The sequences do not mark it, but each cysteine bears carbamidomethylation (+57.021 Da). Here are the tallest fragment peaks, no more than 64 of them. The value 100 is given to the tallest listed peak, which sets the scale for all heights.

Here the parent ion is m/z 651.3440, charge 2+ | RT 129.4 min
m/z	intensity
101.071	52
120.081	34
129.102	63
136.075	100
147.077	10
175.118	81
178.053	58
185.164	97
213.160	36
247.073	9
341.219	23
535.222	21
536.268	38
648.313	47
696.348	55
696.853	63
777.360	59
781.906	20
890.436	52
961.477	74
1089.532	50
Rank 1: IVQALELCAQ(+0.98)R
Posterior probability: 98%
Formula: C55H96N16O18S
Theoretical neutral mass: 1300.6809 Da
Error: -5.7 ppm
Matched intensity: 60%
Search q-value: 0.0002
From protein: Small ribosomal subunit protein uS4 (rpsD, Q88QL2)
Position in protein: 155-165
Protein's organism: Pseudomonas putida
Precursor neutral mass: 1300.673 Da
Assignments:
101.071	52	immonium Q
120.081	34	?
129.102	63	?
136.075	100	?
147.077	10	?
175.118	81	y1+
178.053	58	?
185.164	97	a2+
213.160	36	b2+
247.073	9	?
341.219	23	b3+
535.222	21	y4+
536.268	38	y9-H2O++
648.313	47	y5+
696.348	55	?
696.853	63	?
777.360	59	y6+
781.906	20	?
890.436	52	y7+
961.477	74	y8+
1089.532	50	y9+

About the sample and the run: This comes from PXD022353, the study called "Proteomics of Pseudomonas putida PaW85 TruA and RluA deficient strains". Material from Pseudomonas putida KT2440 was analysed. Sample conditions: strain: PaW85 (KT2440 isogenic); material: whole cells; genotype: wild type; medium: M9 glucose + casamino acids; time: mid-log phase. Protease: trypsin. Instrument of acquisition: LTQ Orbitrap XL.